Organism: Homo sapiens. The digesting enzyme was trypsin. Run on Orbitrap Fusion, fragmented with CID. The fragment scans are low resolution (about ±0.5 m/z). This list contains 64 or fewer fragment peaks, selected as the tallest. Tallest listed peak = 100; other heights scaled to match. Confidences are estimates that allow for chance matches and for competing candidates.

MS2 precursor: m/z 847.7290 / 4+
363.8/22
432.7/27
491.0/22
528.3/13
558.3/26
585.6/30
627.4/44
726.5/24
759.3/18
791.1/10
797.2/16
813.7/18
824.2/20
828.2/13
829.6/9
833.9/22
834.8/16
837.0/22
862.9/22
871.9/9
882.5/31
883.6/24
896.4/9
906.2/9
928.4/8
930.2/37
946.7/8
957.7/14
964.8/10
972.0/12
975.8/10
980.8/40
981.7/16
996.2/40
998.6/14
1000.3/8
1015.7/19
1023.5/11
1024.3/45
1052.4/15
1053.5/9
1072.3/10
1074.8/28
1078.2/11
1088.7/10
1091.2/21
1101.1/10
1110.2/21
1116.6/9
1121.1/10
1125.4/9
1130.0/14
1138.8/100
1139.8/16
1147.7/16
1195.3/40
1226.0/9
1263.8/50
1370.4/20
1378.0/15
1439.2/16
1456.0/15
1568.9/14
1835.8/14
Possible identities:
* [TMT6plex]-VAGAVVSSVLGATSTGEGPGEVTIRPLRPPQR [high]
Mods: a TMT 6/10/11-plex tag on the N-terminus; Calculated mass: 3386.8837 Da; Error: +0.9 ppm; Backbone bonds with an ion: 12 of 31; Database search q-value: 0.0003; Species: Homo sapiens
Ions assigned: 528.3 (b4) | 585.6 (b11^2) | 627.4 (b5) | 726.5 (b6) | 797.2 (y23^3) | 837.0 (y15^2) | 930.2 (y17^2) | 980.8 (y18^2) | 1024.3 (y19^2) | 1074.8 (y20^2) | 1078.2 (b22^2) | 1101.1 (y21-H2O^2) | 1110.2 (y21^2) | 1138.8 (y22^2) | 1195.3 (y23^2) | 1568.9 (b16-H2O)